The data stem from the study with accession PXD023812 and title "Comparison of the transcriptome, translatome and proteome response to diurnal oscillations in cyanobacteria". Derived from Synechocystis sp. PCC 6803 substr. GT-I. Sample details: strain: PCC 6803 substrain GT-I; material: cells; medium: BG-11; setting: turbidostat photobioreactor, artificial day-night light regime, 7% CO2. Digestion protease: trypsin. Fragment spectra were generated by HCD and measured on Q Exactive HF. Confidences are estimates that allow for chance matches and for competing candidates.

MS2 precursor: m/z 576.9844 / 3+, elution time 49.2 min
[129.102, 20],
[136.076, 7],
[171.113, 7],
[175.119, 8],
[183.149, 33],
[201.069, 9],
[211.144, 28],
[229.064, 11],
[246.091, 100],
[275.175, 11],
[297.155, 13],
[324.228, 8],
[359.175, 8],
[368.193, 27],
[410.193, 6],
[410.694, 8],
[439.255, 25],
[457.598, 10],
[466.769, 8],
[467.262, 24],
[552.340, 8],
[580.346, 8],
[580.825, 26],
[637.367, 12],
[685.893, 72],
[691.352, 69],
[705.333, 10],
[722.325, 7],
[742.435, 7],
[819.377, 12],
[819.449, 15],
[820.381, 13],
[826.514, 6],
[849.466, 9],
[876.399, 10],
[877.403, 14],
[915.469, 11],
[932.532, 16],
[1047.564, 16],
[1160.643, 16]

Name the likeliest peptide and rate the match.
MNIPILDLKPQYQR
Match probability: 0.99

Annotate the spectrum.
* 136.076 = Imm-Y
* 175.119 = y1+
* 183.149 = int IP-CO
* 211.144 = int IP
* 229.064 = b2-NH3+
* 246.091 = b2+
* 324.228 = int IPI
* 359.175 = b3+
* 439.255 = int PILD
* 457.598 = y11+++
* 466.769 = y7++
* 552.340 = int PILDL
* 580.825 = y9++
* 637.367 = y10++
* 685.893 = y11++
* 691.352 = y5+
* 742.435 = y12++
* 819.449 = y6+
* 932.532 = y7+
* 1047.564 = y8+
* 1160.643 = y9+